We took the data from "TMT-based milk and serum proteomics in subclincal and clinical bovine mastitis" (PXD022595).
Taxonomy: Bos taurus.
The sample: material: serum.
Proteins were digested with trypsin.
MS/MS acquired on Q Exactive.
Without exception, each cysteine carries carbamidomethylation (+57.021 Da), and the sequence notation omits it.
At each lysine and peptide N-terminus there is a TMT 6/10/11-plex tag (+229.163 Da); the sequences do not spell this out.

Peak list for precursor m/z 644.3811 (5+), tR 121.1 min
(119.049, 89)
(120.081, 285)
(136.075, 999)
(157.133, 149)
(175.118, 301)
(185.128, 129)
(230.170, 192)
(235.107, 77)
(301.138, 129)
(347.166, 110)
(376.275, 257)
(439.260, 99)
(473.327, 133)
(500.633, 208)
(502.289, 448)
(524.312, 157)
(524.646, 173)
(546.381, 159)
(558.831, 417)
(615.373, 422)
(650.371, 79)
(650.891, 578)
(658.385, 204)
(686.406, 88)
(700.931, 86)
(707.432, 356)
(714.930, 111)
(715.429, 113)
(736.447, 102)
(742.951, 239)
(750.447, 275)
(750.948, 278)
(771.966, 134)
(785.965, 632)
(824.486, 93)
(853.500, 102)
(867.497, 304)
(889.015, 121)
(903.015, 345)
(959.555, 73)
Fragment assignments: y1 +R 175.118 | y3 +GD 347.166 | y7^2+ 502.289 | y8^2+ +L 558.831 | y9^2+ +L 615.373 | y10^2+ +A 650.891 | y11^2+ +L 707.432 | y12^2+ +A 742.951 | y13^2+ +Y 824.486 | b9^2+ 658.385 | b9^3+ 439.260 | b10^2+ +I 714.930 | b11^2+ +A 750.447 | b11^3+ 500.633 | b12^2+ +A 785.965 | b12^3+ 524.312 | b13^2+ +Y 867.497 | b14^2+ +A 903.015 | b15^2+ +L 959.555 | AI-28 internal 157.133 | AI internal 185.128 | AY internal 235.107 | Y immonium 136.075 | whole tag 230.170 | b12^3+ 13C 524.646 | b10^2+ 13C 715.429 | b11^2+ 13C 750.948
Best candidate: ELRRPYTVAIAAYALALLGKLEGDR
Conf.: confident, 99%
Mods: only the fixed ones
Chemical formula: C141[13C]8H247N37[15N]2O39
Calculated mass: 3216.8752 Da
Precursor mass error: -1.9 ppm
Cleavages seen: 12 of 24
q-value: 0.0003